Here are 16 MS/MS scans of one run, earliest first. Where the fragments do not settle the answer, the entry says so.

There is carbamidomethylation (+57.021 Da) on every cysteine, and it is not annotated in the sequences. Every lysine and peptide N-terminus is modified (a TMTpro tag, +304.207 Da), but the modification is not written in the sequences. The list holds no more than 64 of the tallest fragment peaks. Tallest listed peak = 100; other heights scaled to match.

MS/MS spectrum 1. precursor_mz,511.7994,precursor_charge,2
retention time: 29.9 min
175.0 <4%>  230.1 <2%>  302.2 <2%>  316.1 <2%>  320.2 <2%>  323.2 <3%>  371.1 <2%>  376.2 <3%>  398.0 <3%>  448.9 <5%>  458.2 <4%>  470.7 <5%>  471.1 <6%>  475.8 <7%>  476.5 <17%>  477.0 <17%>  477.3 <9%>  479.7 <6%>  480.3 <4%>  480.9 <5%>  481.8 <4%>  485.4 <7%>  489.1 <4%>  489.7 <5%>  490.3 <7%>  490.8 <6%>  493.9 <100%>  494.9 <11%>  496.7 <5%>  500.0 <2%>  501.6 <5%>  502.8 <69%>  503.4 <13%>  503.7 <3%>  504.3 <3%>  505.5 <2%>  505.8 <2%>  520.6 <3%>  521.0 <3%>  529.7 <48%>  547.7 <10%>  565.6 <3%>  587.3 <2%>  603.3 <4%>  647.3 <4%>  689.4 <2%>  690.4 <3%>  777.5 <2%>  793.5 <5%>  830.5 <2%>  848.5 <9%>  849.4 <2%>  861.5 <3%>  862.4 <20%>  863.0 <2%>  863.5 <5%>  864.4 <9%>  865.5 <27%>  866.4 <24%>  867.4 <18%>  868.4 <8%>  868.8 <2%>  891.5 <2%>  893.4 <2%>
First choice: AQVSSAR - 70%
Fragment annotation: 175.0 (y_1), 376.2 (b_1), 476.5 (a_2), 502.8 (p-H2O 2+), 603.3 (b_3), 647.3 (y_6), 690.4 (b_4), 777.5 (b_5), 830.5 (b_6-H2O), 848.5 (b_6), 849.4 (b_6 isotope)

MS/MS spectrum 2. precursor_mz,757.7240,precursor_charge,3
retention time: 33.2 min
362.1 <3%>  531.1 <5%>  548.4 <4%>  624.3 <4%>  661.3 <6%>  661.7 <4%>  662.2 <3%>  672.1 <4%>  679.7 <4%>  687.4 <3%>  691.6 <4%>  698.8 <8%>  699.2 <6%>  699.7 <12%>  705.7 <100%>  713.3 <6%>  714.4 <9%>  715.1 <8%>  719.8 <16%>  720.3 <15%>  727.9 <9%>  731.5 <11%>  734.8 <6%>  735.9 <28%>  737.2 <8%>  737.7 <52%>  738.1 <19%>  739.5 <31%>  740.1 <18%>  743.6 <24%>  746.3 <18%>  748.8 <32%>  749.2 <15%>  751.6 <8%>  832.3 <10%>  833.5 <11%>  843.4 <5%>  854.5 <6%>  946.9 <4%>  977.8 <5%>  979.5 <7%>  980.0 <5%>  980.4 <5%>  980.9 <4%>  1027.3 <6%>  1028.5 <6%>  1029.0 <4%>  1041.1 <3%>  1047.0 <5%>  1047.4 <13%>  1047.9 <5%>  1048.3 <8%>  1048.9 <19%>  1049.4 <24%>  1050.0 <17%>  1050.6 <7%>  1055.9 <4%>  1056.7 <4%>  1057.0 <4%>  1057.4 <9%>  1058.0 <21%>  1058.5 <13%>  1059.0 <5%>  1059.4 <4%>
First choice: unknown

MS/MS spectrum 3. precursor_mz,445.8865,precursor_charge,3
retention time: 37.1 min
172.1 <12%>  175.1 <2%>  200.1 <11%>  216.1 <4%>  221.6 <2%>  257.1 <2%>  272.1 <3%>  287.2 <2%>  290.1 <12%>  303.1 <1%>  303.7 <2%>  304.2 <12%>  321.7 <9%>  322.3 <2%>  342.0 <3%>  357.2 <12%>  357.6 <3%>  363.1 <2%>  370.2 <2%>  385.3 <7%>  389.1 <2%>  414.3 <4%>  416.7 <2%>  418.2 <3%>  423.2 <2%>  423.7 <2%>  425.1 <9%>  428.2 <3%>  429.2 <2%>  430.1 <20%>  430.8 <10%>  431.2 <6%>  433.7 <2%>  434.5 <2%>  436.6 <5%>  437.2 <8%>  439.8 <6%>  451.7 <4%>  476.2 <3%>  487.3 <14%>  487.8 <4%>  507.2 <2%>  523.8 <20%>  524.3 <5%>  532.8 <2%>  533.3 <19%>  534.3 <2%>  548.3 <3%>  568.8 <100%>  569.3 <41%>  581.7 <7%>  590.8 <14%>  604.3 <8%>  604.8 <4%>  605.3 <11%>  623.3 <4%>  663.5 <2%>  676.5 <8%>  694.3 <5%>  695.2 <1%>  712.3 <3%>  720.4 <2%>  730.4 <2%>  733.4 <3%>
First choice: no peptide assigned

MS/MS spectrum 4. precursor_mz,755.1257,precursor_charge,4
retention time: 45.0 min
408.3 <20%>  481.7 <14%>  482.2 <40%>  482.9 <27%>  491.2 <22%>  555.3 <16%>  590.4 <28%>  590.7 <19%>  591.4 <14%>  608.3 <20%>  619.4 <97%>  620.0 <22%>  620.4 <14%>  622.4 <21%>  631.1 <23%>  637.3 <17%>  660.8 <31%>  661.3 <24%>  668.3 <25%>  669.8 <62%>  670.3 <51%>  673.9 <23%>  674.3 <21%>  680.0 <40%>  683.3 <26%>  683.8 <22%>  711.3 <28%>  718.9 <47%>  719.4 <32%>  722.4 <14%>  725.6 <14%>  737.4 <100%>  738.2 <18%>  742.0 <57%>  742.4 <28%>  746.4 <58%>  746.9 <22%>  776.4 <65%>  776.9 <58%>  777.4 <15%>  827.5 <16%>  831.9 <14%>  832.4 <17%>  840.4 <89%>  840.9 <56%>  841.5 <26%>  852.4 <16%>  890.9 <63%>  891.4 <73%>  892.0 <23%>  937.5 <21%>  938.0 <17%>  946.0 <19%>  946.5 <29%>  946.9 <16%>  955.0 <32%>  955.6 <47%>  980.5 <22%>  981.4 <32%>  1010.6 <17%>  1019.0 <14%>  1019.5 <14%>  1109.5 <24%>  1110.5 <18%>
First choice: no confident match

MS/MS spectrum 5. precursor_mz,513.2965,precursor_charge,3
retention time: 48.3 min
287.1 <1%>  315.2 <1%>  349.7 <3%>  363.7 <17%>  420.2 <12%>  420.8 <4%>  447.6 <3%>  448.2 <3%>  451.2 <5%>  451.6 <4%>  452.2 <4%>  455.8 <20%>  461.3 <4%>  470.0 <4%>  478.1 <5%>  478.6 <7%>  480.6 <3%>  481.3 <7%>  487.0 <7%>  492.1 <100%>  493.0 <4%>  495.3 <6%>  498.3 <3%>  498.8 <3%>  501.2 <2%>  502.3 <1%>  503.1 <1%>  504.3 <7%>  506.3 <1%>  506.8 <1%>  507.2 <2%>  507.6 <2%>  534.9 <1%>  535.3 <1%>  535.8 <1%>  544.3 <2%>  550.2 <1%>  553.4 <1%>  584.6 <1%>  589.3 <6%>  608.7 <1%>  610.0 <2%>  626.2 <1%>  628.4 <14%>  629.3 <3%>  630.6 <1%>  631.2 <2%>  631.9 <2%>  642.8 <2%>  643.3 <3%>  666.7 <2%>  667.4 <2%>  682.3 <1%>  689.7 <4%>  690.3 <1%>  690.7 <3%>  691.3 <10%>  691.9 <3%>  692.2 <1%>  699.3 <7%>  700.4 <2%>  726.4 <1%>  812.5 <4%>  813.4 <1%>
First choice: VGGAHLAPVQER - 90%
Fragment annotation: 363.7 (b_5 2+), 420.2 (b_6 2+), 455.8 (b_7 2+), 461.3 (b_2), 504.3 (b_8 2+), 589.3 (b_4), 628.4 (y_5), 629.3 (y_5 isotope), 699.3 (y_6), 700.4 (y_6 isotope), 812.5 (y_7), 813.4 (y_7 isotope)

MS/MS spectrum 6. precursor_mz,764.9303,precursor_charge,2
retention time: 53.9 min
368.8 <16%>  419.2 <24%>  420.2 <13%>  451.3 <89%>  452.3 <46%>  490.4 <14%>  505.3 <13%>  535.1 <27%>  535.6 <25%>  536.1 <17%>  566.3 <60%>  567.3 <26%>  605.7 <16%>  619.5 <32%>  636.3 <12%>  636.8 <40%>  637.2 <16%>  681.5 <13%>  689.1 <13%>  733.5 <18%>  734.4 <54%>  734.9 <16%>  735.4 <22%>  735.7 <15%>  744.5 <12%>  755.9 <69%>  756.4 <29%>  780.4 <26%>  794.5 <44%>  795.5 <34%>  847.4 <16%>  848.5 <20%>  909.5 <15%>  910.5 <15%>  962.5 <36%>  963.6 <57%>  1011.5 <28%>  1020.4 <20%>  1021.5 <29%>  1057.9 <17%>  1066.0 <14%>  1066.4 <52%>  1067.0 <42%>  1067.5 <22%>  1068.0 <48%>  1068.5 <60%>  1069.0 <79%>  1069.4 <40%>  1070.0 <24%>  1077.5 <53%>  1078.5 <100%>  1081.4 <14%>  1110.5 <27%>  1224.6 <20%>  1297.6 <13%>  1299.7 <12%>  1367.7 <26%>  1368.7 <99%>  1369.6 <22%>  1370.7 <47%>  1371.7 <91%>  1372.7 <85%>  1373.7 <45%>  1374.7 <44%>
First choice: NVTDIDDK selected as M+1 - 90%
Fragment annotation: 419.2 (b_1), 451.3 (y_1), 490.4 (a_2), 566.3 (y_2), 567.3 (y_2 isotope), 619.5 (b_3), 681.5 (y_3), 734.4 (b_4), 794.5 (y_4), 847.4 (b_5), 909.5 (y_5), 962.5 (b_6), 1077.5 (b_7)

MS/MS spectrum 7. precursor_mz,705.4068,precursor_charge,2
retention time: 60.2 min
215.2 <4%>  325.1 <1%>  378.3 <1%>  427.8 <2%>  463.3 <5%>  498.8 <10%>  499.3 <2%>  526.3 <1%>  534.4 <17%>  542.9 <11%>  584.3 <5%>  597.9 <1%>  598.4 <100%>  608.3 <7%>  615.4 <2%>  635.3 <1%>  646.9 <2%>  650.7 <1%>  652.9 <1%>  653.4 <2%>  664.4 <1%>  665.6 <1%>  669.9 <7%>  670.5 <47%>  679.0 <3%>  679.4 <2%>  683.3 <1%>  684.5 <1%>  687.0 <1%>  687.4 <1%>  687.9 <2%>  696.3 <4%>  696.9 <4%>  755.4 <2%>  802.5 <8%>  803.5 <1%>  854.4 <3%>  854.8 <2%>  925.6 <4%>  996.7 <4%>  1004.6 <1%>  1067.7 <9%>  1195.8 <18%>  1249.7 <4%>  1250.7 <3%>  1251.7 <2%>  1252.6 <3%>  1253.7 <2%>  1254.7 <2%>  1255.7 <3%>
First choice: no reliable match

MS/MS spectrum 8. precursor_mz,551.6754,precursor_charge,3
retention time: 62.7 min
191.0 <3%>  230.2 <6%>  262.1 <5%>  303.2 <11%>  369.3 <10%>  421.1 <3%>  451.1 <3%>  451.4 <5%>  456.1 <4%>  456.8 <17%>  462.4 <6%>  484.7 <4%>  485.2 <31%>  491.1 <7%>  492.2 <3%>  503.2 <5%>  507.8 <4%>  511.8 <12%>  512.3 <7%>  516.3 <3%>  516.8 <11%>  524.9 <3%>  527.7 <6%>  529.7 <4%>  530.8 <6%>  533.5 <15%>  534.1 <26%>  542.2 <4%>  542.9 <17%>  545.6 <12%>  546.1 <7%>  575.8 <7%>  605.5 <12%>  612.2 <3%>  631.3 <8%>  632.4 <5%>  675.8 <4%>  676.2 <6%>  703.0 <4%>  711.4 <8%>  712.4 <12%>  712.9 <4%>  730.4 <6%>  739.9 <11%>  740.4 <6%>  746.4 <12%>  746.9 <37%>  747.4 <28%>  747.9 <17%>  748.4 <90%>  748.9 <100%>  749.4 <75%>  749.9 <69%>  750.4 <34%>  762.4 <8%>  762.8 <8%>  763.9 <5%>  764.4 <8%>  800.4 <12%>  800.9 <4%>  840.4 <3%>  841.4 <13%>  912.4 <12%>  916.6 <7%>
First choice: KWVQLSAGR - 90%
Fragment annotation: 303.2 (y_3), 369.3 (b_1 2+), 503.2 (y_5), 511.8 (b_3 2+), 545.6 (p-H2O 3+), 631.3 (y_6), 712.4 (y_7-H2O), 730.4 (y_7), 739.9 (b_8 2+), 916.6 (y_8)

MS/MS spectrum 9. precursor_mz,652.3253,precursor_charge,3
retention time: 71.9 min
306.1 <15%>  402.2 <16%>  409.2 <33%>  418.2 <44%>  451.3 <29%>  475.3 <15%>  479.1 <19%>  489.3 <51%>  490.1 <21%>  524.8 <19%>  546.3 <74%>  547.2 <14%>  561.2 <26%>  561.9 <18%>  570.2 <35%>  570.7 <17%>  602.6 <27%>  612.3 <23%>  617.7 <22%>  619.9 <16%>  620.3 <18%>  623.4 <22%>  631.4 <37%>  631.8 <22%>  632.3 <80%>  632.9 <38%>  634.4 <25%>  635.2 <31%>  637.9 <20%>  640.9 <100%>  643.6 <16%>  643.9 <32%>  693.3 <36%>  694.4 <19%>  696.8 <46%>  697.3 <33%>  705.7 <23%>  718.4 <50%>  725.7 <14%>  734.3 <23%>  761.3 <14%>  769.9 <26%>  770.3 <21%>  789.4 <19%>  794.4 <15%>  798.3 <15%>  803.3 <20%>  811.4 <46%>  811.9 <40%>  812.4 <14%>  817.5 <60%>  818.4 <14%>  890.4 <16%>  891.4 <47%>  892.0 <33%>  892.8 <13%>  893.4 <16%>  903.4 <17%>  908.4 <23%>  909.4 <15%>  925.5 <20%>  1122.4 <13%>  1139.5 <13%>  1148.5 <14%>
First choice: no peptide assigned

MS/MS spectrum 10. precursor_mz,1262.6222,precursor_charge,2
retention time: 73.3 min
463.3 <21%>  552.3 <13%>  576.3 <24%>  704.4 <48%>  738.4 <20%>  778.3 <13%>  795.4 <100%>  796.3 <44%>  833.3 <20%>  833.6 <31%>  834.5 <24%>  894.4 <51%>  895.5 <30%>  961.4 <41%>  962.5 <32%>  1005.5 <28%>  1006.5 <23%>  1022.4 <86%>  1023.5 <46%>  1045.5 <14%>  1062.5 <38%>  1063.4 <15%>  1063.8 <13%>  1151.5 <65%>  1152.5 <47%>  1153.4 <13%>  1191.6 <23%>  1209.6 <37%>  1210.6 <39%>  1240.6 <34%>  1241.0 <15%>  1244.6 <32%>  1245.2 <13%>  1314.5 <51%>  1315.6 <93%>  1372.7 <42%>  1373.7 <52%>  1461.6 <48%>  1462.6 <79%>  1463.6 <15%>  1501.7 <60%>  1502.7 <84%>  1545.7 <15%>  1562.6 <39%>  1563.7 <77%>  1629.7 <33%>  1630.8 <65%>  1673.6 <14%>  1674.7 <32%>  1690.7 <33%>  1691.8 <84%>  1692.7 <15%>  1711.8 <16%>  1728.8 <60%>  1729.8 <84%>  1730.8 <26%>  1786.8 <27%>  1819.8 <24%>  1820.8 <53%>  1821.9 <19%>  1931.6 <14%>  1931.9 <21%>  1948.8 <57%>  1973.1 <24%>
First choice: no peptide assigned

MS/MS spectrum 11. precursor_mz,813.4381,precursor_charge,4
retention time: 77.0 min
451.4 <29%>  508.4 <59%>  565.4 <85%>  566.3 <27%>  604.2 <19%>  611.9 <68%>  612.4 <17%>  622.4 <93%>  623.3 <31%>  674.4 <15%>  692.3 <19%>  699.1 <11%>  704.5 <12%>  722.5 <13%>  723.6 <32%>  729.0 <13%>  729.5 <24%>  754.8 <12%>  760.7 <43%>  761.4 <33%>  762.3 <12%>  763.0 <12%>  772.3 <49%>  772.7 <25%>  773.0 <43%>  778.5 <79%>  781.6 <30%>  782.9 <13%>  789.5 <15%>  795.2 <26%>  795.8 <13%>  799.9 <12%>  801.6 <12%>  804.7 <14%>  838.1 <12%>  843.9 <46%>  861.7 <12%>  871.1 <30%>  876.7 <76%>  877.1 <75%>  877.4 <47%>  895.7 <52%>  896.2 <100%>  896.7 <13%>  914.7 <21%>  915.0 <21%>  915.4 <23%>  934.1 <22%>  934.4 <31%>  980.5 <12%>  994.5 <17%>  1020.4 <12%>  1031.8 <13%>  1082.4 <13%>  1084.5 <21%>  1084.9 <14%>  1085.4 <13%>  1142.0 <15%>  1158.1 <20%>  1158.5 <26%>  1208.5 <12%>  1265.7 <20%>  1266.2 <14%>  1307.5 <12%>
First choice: unassigned

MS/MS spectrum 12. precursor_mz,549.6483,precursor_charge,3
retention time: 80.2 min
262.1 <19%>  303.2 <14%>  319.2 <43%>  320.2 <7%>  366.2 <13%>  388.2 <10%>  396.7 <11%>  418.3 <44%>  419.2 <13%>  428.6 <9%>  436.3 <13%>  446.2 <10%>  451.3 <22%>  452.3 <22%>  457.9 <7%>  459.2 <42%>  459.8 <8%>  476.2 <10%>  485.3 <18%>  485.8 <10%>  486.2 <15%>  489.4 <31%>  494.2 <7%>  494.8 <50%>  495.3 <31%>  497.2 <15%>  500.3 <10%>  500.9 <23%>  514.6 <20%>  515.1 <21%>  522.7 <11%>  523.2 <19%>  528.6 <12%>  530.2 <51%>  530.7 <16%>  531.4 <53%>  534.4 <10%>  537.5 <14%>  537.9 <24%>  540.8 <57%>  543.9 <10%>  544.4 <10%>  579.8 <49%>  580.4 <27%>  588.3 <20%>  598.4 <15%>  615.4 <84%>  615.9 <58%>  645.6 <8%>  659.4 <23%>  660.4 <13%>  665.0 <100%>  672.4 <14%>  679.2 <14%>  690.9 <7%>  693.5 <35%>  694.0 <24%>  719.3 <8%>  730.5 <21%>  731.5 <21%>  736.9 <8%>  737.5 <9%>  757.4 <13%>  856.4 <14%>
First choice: AVANAWAAVAVGSR - 90%
Fragment annotation: 262.1 (y_2), 319.2 (y_3), 418.3 (y_4), 419.2 (y_4 isotope), 459.2 (y_9 2+), 489.4 (y_5), 494.2 (y_10 2+), 530.2 (b_8 2+), 543.9 (p-H2O 3+), 579.8 (b_9 2+), 588.3 (y_6), 615.4 (b_10 2+), 659.4 (y_7), 665.0 (b_11 2+), 693.5 (b_12 2+), 730.5 (y_8), 731.5 (b_5), 736.9 (b_13 2+)

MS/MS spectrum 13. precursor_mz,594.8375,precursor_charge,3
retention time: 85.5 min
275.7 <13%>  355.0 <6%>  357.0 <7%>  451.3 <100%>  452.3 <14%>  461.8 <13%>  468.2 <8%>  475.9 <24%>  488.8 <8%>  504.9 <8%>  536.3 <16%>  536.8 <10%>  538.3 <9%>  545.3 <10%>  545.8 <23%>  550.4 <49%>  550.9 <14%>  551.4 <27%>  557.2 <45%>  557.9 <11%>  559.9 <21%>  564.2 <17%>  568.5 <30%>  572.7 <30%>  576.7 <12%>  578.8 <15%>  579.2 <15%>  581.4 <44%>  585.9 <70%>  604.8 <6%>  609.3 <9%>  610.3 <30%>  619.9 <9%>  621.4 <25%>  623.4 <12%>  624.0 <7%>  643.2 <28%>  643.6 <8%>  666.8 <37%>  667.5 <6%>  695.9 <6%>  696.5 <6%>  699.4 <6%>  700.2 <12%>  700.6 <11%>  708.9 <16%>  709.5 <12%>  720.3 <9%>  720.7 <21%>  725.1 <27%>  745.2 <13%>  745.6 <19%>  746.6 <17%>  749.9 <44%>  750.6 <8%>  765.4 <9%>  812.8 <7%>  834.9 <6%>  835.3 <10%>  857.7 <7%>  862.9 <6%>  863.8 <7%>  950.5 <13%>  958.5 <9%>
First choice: no reliable match

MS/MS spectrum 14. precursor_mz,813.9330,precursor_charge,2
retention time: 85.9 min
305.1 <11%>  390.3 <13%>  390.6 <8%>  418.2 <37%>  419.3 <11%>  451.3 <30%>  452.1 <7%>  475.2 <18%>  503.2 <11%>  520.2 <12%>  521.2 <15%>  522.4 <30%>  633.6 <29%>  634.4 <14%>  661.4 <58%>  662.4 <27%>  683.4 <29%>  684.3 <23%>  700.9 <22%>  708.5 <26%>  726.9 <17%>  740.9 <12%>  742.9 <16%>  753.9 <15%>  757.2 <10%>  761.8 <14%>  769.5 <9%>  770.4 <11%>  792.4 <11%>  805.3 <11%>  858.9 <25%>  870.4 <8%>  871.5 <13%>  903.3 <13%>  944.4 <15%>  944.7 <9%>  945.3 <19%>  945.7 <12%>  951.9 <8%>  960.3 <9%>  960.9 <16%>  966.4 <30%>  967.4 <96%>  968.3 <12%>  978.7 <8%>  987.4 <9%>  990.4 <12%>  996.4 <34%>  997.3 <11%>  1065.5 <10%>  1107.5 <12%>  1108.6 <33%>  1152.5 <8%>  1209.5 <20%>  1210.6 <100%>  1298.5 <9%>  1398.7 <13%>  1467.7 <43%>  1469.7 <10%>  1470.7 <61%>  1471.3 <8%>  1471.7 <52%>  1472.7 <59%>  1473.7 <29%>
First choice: IGWPGEYPFTR - 80%
Fragment annotation: 390.3 (a_1), 418.2 (b_1), 419.3 (b_1 isotope), 475.2 (b_2), 503.2 (y_4-NH3), 520.2 (y_4), 661.4 (b_3), 662.4 (b_3 isotope), 683.4 (y_5), 944.4 (b_6), 966.4 (y_8), 1107.5 (b_7), 1152.5 (y_9), 1209.5 (y_10)

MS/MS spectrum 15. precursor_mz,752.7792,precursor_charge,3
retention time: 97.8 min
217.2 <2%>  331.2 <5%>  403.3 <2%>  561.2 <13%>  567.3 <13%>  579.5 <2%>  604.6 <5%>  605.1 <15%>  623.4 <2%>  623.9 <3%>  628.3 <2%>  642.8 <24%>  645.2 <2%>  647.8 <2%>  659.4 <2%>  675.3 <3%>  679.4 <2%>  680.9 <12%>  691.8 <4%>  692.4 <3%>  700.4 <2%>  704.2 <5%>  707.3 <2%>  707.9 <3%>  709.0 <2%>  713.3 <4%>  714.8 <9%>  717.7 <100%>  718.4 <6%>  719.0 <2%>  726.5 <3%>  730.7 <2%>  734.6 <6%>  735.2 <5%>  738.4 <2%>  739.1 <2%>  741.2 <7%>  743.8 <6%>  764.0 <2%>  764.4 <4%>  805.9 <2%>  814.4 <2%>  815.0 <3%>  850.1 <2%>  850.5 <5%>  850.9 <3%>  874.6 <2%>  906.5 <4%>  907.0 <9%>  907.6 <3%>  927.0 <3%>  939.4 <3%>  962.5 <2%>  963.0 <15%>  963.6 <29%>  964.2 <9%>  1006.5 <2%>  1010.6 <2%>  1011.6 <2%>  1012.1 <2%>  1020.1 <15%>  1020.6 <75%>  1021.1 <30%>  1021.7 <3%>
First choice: unidentified

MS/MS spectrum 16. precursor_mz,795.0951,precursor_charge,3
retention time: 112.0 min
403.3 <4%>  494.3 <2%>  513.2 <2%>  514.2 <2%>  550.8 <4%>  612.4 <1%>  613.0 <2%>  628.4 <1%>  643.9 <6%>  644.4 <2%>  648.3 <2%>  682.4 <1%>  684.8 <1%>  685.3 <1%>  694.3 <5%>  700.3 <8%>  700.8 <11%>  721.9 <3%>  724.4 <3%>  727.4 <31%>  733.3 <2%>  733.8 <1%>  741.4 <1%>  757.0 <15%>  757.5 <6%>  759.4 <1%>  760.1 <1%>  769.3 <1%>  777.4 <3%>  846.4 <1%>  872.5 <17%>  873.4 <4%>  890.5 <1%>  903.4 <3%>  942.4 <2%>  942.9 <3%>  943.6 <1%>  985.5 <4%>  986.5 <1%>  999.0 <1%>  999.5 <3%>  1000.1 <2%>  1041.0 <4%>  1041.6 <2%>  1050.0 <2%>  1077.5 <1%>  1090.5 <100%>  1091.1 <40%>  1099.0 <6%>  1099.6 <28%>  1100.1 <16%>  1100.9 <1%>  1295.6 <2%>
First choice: none found

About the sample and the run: This sample is of Streptomyces formicae origin. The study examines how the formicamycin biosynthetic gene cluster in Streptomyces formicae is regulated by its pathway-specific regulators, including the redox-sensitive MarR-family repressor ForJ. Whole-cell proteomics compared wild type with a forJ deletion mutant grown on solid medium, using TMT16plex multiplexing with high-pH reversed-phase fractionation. Sample details: material: whole-cell biomass; medium: SFM agar; time: 5 days growth. Peptides were generated by digestion with trypsin. Setup: Orbitrap Eclipse, CID. Fragment tolerance: 0.5 m/z.